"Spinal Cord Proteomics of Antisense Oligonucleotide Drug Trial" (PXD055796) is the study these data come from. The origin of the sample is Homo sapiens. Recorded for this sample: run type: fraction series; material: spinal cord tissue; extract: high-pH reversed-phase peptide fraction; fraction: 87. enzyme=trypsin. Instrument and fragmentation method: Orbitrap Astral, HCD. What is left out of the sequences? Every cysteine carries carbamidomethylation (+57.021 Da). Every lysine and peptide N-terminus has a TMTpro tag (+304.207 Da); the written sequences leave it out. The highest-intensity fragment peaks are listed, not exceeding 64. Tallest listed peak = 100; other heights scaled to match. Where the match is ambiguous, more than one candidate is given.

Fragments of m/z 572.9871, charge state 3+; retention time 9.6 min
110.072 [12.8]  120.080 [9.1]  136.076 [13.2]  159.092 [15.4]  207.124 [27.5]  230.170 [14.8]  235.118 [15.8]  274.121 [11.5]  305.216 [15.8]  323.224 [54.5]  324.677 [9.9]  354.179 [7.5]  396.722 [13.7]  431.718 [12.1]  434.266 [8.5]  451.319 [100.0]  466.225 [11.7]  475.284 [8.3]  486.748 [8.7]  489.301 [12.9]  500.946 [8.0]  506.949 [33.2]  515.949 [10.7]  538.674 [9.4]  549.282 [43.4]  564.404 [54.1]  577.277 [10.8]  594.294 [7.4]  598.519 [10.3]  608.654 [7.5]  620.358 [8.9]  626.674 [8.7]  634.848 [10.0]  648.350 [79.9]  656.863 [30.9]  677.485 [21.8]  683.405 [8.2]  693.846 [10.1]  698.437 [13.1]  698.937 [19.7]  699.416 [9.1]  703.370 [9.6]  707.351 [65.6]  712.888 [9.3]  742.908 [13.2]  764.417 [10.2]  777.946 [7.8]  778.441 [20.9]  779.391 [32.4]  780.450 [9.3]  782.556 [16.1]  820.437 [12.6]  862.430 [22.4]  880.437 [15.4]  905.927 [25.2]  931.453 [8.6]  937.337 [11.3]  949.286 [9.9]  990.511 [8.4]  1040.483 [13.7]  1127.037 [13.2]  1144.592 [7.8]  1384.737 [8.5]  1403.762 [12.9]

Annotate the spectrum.
y1	451.319
y2	564.404
y3	677.485
b2	549.282
b3	648.350
b4	779.391
b5	880.437
b5-H2O	862.430
a3	620.358
whole tag	305.216

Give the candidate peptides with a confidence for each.
EDVMTCLIK (99%)

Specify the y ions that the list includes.
y1, y2 and y3.